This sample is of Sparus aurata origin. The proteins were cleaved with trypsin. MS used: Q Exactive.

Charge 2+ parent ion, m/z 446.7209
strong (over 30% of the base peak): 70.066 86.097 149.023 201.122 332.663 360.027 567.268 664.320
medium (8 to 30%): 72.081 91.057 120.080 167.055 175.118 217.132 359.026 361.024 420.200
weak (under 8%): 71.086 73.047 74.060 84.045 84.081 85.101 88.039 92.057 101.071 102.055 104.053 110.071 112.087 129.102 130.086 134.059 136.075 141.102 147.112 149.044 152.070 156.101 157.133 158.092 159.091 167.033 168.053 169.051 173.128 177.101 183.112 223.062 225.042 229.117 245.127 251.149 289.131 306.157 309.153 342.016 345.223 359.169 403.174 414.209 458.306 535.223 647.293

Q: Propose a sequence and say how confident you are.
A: DLPFNMR (0.99)

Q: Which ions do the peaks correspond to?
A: y1 = 175.118, y2 = 306.157, y3 = 420.200, y4 = 567.268, y5 = 664.320, y5(2+) = 332.663, b2 = 229.117, y1-NH3 = 158.092, y2-NH3 = 289.131, y3-NH3 = 403.174, y5-NH3 = 647.293, a1 = 88.039, a2 = 201.122, int PF-CO = 217.132, int PF = 245.127, int PFN = 359.169, P immonium = 70.066, L/I immonium = 86.097, M immonium = 104.053, R-NH3 immonium = 112.087, F immonium = 120.080

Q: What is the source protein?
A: Myosin-9 (MYH9, A0A671YDP7), residues 1952 to 1958.

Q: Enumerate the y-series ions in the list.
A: y1, y2, y3, y4 and y5.

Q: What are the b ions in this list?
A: b2.

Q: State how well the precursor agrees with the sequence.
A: That is an error of 0.0 ppm, since the calculated m/z is 446.7209.